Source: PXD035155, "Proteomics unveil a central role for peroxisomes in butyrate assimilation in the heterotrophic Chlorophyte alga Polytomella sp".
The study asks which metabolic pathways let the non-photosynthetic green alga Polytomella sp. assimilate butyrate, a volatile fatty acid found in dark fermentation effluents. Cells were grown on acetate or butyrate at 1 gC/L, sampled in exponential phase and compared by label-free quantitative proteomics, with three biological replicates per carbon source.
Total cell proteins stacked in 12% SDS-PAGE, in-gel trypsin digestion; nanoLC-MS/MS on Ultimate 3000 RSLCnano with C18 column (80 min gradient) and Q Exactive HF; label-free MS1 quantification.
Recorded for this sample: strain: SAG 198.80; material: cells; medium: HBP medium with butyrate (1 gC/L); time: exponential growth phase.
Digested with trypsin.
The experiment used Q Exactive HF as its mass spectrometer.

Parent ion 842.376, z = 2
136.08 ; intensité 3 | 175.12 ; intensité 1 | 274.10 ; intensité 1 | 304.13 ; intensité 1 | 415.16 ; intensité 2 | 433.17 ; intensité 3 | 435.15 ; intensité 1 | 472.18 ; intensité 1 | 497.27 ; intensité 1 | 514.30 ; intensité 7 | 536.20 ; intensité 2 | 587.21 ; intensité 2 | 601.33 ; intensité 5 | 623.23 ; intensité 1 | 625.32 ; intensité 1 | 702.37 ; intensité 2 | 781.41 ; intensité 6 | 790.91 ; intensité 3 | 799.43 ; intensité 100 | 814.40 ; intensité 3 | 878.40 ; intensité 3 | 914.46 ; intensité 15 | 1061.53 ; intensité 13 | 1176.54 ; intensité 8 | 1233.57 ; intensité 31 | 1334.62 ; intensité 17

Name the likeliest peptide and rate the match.
EGYTGDFDPTSPLER [0.99]

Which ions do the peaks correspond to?
799.43 -> y7 | 1233.57 -> y11 | 1334.62 -> y12 | 914.46 -> y8 | 1061.53 -> y9 | 1176.54 -> y10 | 514.30 -> y4 | 601.33 -> y5 | 136.08 -> immonium Y | 433.17 -> b4-18 | 702.37 -> y6 | 274.10 -> TGD internal | 497.27 -> y4-17 | 175.12 -> y1 | 623.23 -> b6 | 435.15 -> GDFD internal

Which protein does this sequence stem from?
Large ribosomal subunit protein mL45 (PPAR00522_LOCUS14007, A0A7S0YJB0, Polytomella parva), residues 102 to 116.

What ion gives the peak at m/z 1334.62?
m/z 1334.62 is y12: the last 12 residues (TGDFDPTSPLER), charge 1+.

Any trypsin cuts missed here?
Count: 0.